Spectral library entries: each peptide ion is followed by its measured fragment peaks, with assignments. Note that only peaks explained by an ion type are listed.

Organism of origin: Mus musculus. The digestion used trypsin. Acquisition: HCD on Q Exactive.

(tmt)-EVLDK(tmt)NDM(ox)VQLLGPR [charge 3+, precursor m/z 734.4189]
Peak: 158.093 / 5 "y1-NH3"
Peak: 175.119 / 10 "y1"
Peak: 230.171 / 66 "cleaved tag"
Peak: 255.145 / 14 "y2-NH3"
Peak: 272.172 / 6 "y2"
Peak: 312.167 / 16 "y3-NH3"
Peak: 329.194 / 13 "y3"
Peak: 331.218 / 17 "a1"
Peak: 359.213 / 40 "b1"
Peak: 425.250 / 5 "y4-NH3"
Peak: 430.287 / 10 "a2"
Peak: 442.278 / 7 "y4"
Peak: 458.282 / 27 "b2"
Peak: 522.330 / 7 "b5 2+"
Peak: 555.362 / 7 "y5"
Peak: 571.367 / 13 "b3"
Peak: 579.352 / 6 "b6 2+"
Peak: 579.852 / 6 "b6 2+ 13C"
Peak: 587.335 / 8 "int(DK(tmt)N)"
Peak: 636.864 / 56 "b7 2+"
Peak: 683.421 / 7 "y6"
Peak: 686.393 / 45 "b4"
Peak: 713.085 / 63 "parent-CH4SO 3+"
Peak: 713.419 / 100 "parent-CH4SO 3+ 13C"
Peak: 782.491 / 6 "y7"
Peak: 823.946 / 4 "b10 2+"
Peak: 865.527 / 38 "y8-CH4SO"
Peak: 980.555 / 5 "y9-CH4SO"
Estimated confidence: 0.99

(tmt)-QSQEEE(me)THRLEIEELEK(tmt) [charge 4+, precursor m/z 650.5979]
Peak: 102.056 / 38 "imm. E"
Peak: 110.072 / 10 "imm. H"
Peak: 215.139 / 14 "int(LE-CO)"
Peak: 230.170 / 71 "cleaved tag"
Peak: 241.082 / 13 "int(EE-H2O)"
Peak: 243.134 / 10 "int(LE)"
Peak: 244.158 / 11 "y2-H2O 2+"
Peak: 259.093 / 8 "int(EE)"
Peak: 330.234 / 10 "a1"
Peak: 358.229 / 28 "b1"
Peak: 376.276 / 96 "y1"
Peak: 427.250 / 5 "b2-H2O"
Peak: 445.261 / 17 "b2"
Peak: 456.896 / 5 "b9 3+"
Peak: 487.308 / 25 "y2-H2O"
Peak: 505.319 / 100 "y2"
Peak: 537.605 / 14 "b11 3+"
Peak: 545.325 / 5 "a3"
Peak: 573.320 / 26 "b3"
Peak: 618.403 / 36 "y3"
Peak: 674.366 / 6 "a4"
Peak: 676.325 / 5 "b9-NH3 2+"
Peak: 684.839 / 15 "b9 2+"
Peak: 702.363 / 26 "b4"
Peak: 729.435 / 7 "y4-H2O"
Peak: 741.382 / 5 "b10 2+"
Peak: 741.883 / 5 "b10 2+ 13C"
Peak: 747.445 / 11 "y4"
Peak: 797.387 / 6 "b11-NH3 2+"
Peak: 797.895 / 7 "b11-NH3 2+ 13C"
Peak: 805.903 / 37 "b11 2+"
Peak: 831.405 / 26 "b5"
Peak: 862.446 / 7 "b12 2+"
Peak: 876.488 / 7 "y5"
Peak: 926.967 / 17 "b13 2+"
Peak: 927.468 / 23 "b13 2+ 13C"
Peak: 974.465 / 6 "b6"
Peak: 991.490 / 12 "b14 2+"
Estimated confidence: 0.85

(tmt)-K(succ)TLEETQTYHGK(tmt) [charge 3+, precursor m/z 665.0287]
Peak: 101.072 / 7 "imm. Q"
Peak: 102.056 / 7 "imm. E"
Peak: 110.072 / 43 "imm. H"
Peak: 136.076 / 15 "imm. Y"
Peak: 212.103 / 6 "int(TQ-H2O)"
Peak: 215.140 / 3 "int(TL)"
Peak: 230.114 / 7 "int(TQ)"
Peak: 230.171 / 48 "cleaved tag"
Peak: 241.082 / 3 "int(EE-H2O)"
Peak: 243.136 / 2 "int(LE)"
Peak: 259.093 / 3 "int(EE)"
Peak: 285.682 / 36 "y3 2+"
Peak: 301.130 / 7 "int(YH)"
Peak: 327.705 / 2 "b3-H2O 2+"
Peak: 336.710 / 2 "b3 2+"
Peak: 376.277 / 23 "y1"
Peak: 417.741 / 2 "y5 2+"
Peak: 433.298 / 100 "y2"
Peak: 458.282 / 26 "b1"
Peak: 541.319 / 7 "b2-H2O"
Peak: 559.330 / 35 "b2"
Peak: 570.357 / 40 "y3"
Peak: 644.420 / 8 "a3"
Peak: 654.406 / 2 "b3-H2O"
Peak: 672.414 / 22 "b3"
Peak: 733.420 / 12 "y4"
Peak: 773.464 / 4 "a4"
Peak: 801.457 / 24 "b4"
Peak: 834.466 / 7 "y5"
Peak: 930.502 / 22 "b5"
Peak: 1031.543 / 8 "b6"
Peak: 1242.644 / 2 "b8-H2O"
Peak: 1243.642 / 3 "b8-H2O 13C"
Peak: 1260.648 / 2 "b8"
Estimated confidence: 0.90